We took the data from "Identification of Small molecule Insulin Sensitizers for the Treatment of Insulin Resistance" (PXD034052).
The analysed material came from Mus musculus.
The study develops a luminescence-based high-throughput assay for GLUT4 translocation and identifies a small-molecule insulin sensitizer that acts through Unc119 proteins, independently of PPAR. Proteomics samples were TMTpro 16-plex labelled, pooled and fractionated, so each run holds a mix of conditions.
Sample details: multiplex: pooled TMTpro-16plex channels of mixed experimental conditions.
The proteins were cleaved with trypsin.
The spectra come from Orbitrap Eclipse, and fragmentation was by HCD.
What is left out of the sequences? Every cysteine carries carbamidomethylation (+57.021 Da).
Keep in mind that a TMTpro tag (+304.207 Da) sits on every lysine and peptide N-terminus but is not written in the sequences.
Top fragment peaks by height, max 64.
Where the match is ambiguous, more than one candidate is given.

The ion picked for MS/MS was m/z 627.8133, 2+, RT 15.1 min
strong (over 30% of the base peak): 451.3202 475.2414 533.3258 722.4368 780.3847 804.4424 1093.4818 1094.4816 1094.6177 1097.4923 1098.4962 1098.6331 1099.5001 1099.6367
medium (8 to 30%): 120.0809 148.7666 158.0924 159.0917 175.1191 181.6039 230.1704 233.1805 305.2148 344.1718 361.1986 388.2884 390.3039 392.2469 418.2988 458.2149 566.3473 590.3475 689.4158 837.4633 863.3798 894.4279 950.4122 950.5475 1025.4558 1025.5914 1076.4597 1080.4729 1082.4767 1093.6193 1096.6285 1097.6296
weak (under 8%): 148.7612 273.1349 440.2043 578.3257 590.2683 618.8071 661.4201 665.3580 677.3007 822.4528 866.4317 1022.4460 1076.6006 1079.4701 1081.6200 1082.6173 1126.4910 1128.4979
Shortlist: {"SWSDNWR": "confident, 99%"}
Theoretical neutral mass: 1253.6114 Da
Intensity explained: 25%
Backbone bonds with an ion: 6 of 6
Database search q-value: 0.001
Neutral mass: 1253.612 Da
Specificity: one end was not made by the enzyme
Residues the ladder does not order: none
Fragment annotation: y3+ = 475.2414; b4+ = 780.3847; y1+ = 175.1191; imm. W = 159.0917; b5+ = 894.4279; intact tag = 305.2148; y3-NH3+ = 458.2149; b1+ = 392.2469; y2+ = 361.1986; y6+ = 863.3798; y2-NH3+ = 344.1718; y1-NH3+ = 158.0924; b2+ = 578.3257; b3+ = 665.3580; y5+ = 677.3007; precursor-H2O++ = 618.8071; a5+ = 866.4317; y4+ = 590.2683